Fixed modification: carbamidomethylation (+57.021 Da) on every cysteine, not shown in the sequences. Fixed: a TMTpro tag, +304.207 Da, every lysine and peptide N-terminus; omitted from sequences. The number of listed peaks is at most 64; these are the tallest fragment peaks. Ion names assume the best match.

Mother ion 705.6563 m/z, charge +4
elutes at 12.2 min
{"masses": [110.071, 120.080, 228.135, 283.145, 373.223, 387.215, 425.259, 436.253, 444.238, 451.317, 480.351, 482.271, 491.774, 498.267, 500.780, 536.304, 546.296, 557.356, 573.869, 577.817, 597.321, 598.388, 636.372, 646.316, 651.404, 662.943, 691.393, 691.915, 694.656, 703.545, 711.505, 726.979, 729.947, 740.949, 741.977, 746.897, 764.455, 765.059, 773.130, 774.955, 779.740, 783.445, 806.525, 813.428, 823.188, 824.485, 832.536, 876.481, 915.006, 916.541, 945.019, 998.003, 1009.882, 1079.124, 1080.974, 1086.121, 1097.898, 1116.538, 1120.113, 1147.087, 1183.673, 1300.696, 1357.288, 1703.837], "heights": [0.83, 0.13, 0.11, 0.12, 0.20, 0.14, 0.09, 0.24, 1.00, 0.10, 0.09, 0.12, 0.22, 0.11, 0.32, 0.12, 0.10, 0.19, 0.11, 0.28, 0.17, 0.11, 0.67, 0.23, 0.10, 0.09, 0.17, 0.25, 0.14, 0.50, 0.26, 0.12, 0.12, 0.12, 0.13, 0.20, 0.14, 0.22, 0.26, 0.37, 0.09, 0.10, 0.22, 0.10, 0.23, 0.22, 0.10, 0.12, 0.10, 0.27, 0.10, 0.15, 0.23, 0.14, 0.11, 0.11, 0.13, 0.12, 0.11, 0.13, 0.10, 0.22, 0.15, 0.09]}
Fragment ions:
110.07 immonium H
120.08 immonium F
387.22 b4++
436.25 b1+
444.24 b5++
451.32 y1+
491.77 b6-H2O++
500.78 b6++
536.30 b7++
573.87 y7++
577.82 b8-H2O++
636.37 b3+
764.46 y4+
774.96 y11++
824.49 y12++
1183.67 y19-H2O++
Proposed peptide: MSLHNLATVFGPTLLRPSEK (high)
Elemental formula: C115[13C]14H213N29[15N]4O34S | Monoisotopic mass: 2818.6025 Da | Precursor error: -2.3 ppm | Intensity explained: 40% | Backbone bonds with an ion: 11 of 19 | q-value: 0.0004 | Protein match: Breakpoint cluster region protein (BCR, P11274) | Stretches of unproven order: S2-L3, F10-T13, L14-R16, P17-E19

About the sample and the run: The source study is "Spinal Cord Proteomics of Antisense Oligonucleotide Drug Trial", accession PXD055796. Sample species: Homo sapiens. Experimental condition: run type: fraction series; material: spinal cord tissue; extract: high-pH reversed-phase peptide fraction; fraction: 57. The proteins were cleaved with trypsin. Run on Orbitrap Astral, fragmented with HCD.